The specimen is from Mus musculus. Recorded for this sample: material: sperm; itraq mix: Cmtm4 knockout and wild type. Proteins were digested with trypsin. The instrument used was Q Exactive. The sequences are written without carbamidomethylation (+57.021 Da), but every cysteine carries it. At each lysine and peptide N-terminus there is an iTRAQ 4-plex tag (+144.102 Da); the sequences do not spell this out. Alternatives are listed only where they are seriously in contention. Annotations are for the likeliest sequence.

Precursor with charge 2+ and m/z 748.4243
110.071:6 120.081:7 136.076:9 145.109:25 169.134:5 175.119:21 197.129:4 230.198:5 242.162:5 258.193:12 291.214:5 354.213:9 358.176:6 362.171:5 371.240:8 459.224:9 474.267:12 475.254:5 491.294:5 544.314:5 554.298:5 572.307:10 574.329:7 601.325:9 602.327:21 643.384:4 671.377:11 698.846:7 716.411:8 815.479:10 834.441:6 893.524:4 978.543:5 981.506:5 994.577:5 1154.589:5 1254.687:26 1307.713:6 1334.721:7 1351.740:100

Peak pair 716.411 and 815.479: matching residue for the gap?
The residue mass of valine (V) is 99.068, which matches the gap of 99.068.

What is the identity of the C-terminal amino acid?
R (arginine).

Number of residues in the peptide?
It contains 11 residues.

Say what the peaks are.
120.081 (imm F), 136.076 (imm Y), 145.109 (tag ion), 175.119 (y1), 242.162 (b1), 354.213 (y3-17), 362.171 (PYT internal), 371.240 (y3), 475.254 (PYTI internal), 716.411 (b5), 815.479 (b6), 893.524 (y7), 978.543 (b7), 994.577 (y8), 1254.687 (y10)

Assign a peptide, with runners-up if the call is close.
PPYTIVYFPVR (confidence 99%)